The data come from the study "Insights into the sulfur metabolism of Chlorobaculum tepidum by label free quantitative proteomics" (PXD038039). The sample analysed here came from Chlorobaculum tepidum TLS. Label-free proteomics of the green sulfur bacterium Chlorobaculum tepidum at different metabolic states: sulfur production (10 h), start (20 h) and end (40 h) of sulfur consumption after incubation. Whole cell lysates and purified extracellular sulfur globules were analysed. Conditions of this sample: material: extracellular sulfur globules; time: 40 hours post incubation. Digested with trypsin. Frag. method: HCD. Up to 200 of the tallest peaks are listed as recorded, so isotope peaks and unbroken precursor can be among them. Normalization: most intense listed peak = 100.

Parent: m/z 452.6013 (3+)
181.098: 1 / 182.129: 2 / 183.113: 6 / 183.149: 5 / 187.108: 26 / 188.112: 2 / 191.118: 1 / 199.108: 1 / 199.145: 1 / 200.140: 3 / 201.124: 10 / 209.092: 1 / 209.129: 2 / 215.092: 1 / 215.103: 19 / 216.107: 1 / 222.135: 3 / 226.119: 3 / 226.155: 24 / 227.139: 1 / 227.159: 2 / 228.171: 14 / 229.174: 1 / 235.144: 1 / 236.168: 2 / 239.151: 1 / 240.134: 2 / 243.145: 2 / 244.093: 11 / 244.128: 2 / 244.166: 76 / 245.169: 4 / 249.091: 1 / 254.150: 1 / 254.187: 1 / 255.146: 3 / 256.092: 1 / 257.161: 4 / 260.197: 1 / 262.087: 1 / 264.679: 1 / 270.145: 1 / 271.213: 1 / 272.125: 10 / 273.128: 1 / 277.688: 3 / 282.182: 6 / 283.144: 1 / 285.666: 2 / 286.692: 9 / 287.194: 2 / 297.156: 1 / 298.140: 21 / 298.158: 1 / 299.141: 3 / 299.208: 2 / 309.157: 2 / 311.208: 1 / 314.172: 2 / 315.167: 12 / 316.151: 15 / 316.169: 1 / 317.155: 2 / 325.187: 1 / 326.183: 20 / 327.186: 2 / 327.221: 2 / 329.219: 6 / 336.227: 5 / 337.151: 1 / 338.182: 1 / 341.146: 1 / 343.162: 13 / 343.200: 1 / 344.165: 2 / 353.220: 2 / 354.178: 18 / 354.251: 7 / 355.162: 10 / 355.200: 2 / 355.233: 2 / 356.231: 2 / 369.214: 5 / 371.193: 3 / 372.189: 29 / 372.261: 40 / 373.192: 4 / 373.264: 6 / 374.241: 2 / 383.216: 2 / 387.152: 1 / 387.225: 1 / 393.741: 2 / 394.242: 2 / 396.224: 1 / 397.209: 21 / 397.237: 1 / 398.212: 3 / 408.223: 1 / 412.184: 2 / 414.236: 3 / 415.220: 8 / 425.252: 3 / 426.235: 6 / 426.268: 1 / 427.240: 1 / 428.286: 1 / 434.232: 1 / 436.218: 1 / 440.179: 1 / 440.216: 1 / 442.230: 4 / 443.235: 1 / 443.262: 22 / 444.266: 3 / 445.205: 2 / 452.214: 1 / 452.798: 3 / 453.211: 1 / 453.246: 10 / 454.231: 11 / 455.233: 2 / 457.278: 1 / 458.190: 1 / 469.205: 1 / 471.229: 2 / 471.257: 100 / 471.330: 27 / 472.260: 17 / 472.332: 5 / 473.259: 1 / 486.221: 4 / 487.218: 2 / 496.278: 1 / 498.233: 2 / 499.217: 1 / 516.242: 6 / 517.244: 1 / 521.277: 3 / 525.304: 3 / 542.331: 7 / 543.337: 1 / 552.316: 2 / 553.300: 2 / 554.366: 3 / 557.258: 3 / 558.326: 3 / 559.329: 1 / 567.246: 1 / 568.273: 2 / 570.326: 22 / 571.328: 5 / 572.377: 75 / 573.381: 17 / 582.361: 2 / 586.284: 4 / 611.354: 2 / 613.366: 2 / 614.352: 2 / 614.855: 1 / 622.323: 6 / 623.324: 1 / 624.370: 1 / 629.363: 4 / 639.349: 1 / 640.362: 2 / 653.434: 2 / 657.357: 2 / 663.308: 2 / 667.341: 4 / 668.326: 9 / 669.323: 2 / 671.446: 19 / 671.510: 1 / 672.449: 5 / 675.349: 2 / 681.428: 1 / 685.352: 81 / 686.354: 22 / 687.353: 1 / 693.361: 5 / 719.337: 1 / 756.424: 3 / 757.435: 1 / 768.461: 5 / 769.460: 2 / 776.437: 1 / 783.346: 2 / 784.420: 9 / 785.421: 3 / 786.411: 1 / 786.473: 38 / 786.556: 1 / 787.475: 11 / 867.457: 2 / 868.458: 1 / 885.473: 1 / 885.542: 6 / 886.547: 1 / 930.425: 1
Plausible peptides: {"KAGDVVDVTVKPK": 0.99}
Mods: none; Precursor error: +0.0 ppm; Bond coverage: 11 of 12; Protein match: Trigger factor (tig, Q8KB57); Taxon: Chlorobaculum tepidum; Neutral mass: 1354.782 Da
Ions assigned: b(2)-H2O = 182.129 | b(2)-NH3 = 183.113 | int DV-CO = 187.108 | int DV-CO+i = 188.112 | int VV = 199.145 | b(2) = 200.140 | int VT = 201.124 | int DV = 215.103 | int DV+i = 216.107 | y(2)-H2O = 226.155 | y(2)-NH3 = 227.139 | y(2)-H2O+i = 227.159 | int VK = 228.171 | int VK+i = 229.174 | y(4)^2 = 236.168 | b(3)-H2O = 239.151 | b(3)-NH3 = 240.134 | int AGD = 244.093 | y(2) = 244.166 | y(2)+i = 245.169 | b(3) = 257.161 | int GDV = 272.125 | int GDV+i = 273.128 | y(5)-H2O^2 = 277.688 | b(6)^2 = 285.666 | y(5)^2 = 286.692 | y(5)^2+i = 287.194 | int DVT-H2O = 298.140 | int DVT-H2O+i = 299.141 | int TVK-H2O = 311.208 | int DVV = 314.172 | int DVT = 316.151 | int DVT+i = 317.155 | y(6)-H2O^2 = 327.221 | int TVK = 329.219 | y(6)^2 = 336.227 | int AGDV = 343.162 | int AGDV+i = 344.165 | b(4)-H2O = 354.178 | y(3)-H2O = 354.251 | b(4)-NH3 = 355.162 | y(3)-NH3 = 355.233 | int GDVV = 371.193 | b(4) = 372.189 | y(3) = 372.261 | b(4)+i = 373.192 | y(3)+i = 373.264 | y(7)^2 = 393.741 | y(7)^2+i = 394.242 | int VDVT = 415.220 | int TVKP = 426.268 | int VTVK = 428.286 | b(9)-H2O^2 = 434.232 | a(5) = 443.262 | a(5)+i = 444.266 | b(5)-NH3 = 454.231 | b(5)-NH3+i = 455.233 | b(5) = 471.257 | y(4) = 471.330 | b(5)+i = 472.260 | y(4)+i = 472.332 | b(5)+2i = 473.259 | a(6) = 542.331 | a(6)+i = 543.337 | b(6)-H2O = 552.316 | b(6)-NH3 = 553.300 | y(5)-H2O = 554.366 | b(6) = 570.326 | b(6)+i = 571.328 | y(5) = 572.377 | y(5)+i = 573.381 | y(12)^2 = 614.352 | y(12)^2+i = 614.855 | y(6)-H2O = 653.434 | a(7) = 657.357 | b(7)-H2O = 667.341 | b(7)-NH3 = 668.326 | y(6) = 671.446 | y(6)+i = 672.449 | b(7) = 685.352 | b(7)+i = 686.354 | b(7)+2i = 687.353 | a(8) = 756.424 | y(7)-H2O = 768.461 | y(7)-H2O+i = 769.460 | b(8) = 784.420 | b(8)+i = 785.421 | y(7) = 786.473 | y(7)+i = 787.475 | b(9)-H2O = 867.457 | b(9)-H2O+i = 868.458 | b(9) = 885.473 | y(8) = 885.542 | y(8)+i = 886.547